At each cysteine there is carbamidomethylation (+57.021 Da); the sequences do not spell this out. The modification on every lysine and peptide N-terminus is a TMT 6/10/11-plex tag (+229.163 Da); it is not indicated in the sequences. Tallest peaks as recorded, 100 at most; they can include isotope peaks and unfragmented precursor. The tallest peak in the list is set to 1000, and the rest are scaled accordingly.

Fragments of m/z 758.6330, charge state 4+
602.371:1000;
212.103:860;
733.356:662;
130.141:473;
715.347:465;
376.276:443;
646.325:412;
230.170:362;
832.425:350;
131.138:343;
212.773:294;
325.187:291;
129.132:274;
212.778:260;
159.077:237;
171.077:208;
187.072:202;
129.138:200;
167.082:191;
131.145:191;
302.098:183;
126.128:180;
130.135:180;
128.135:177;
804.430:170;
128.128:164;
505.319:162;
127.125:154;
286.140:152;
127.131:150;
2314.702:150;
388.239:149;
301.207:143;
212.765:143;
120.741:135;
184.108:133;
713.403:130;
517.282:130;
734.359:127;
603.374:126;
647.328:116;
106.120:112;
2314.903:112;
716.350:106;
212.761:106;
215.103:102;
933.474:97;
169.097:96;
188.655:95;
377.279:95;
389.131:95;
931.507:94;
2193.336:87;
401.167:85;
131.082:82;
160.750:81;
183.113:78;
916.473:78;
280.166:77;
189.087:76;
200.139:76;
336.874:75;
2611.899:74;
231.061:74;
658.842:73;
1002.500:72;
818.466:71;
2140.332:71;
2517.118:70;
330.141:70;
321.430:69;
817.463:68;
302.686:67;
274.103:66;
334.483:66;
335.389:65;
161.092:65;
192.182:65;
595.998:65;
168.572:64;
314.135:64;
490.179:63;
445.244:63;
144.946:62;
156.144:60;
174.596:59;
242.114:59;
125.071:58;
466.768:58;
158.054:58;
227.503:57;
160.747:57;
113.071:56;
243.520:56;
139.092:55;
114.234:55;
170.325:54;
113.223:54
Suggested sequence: ASEESVTSADDAVDAVPNINSQPEK, 0.99
Theoretical neutral mass: 3030.5035 Da | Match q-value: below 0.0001 | Protein's organism: Drosophila melanogaster | Observed mass: 3030.503 Da | Order not shown by the fragments: S8-D14, A15-I19, S21-Q22
Fragment ions:
  126.128 tag reporter
  127.125 tag reporter
  127.131 tag reporter
  128.128 tag reporter
  128.135 tag reporter
  129.132 tag reporter
  129.138 tag reporter
  130.135 tag reporter
  130.141 tag reporter
  131.138 tag reporter
  131.145 tag reporter
  230.170 whole tag
  274.103 internal-SAD
  286.140 internal-DAV
  301.207 b1
  302.098 internal-ADD
  325.187 internal-PNI
  330.141 internal-NSQ
  376.276 y1
  377.279 y1 isotope
  388.239 b2
  389.131 internal-SADD
  401.167 internal-DDAV
  505.319 y2
  517.282 b3
  602.371 y3
  603.374 y3 isotope
  646.325 b4
  647.328 b4 isotope
  713.403 y11 2+
  715.347 b5-H2O
  716.350 b5-H2O isotope
  733.356 b5
  734.359 b5 isotope
  804.430 a6
  817.463 y5
  818.466 y5 isotope
  832.425 b6
  931.507 y6
  933.474 b7
  1002.500 b8-H2O

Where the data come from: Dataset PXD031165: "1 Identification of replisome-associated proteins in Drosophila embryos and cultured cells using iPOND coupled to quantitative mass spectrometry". This one is from Drosophila melanogaster. Sample details: material: whole embryos; time: 3-5 h after egg laying (post-MZT); extract: iPOND streptavidin pull-down of EdU-labelled nascent chromatin; multiplexed conditions: EdU pulse and thymidine chase replicates. Protein digestion was performed with trypsin. Peptides were fragmented with HCD.